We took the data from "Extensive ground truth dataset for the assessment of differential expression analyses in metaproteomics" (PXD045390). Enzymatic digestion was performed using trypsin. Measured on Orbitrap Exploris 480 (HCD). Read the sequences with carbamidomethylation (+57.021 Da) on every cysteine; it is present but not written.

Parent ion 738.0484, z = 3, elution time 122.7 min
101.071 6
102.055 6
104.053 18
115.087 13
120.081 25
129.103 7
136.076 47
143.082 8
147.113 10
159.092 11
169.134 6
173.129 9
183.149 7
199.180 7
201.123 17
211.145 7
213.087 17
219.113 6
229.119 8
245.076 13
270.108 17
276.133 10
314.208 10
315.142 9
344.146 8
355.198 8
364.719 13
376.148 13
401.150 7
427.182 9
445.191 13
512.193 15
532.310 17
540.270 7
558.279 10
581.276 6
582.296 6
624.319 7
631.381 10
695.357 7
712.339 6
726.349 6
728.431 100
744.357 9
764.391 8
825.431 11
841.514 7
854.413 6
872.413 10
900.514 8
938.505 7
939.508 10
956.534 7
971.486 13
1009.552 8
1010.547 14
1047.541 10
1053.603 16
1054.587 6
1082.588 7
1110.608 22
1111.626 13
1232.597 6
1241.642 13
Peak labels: y1 +K (147.11); y5 (532.31); y6 +V (631.38); y7 +P (728.43); y7++ (364.72); y8 +L (841.51); y9 +D (956.53); y10 +P (1053.60); y11 +G (1110.61); y12 +M (1241.64); b2 +LD (229.12); b3 +D (344.15); b4 +T (445.19); b5 +L (558.28); b6 +W (744.36); b7 +Q (872.41); b8 +V (971.49); y1-H2O (129.10); y9-NH3 (939.51); b4-H2O (427.18); b5-H2O (540.27); b6-H2O (726.35); b7-H2O (854.41); a2 (201.12); int(LP-CO) (183.15); int(LP) (211.15); int(PD) (213.09); int(GPD) (270.11); int(PVGT) (355.20); int(MGPD) (401.15); Imm-Q (101.07); Imm-M (104.05); Imm-W (159.09)
Candidate: LDDTLWQVMGPDLPVGTQVK
Confidence: 99%
Formula: C99H158N24O31S
Error: -0.5 ppm
Explained intensity: 57%
Cleavages seen: 15 of 19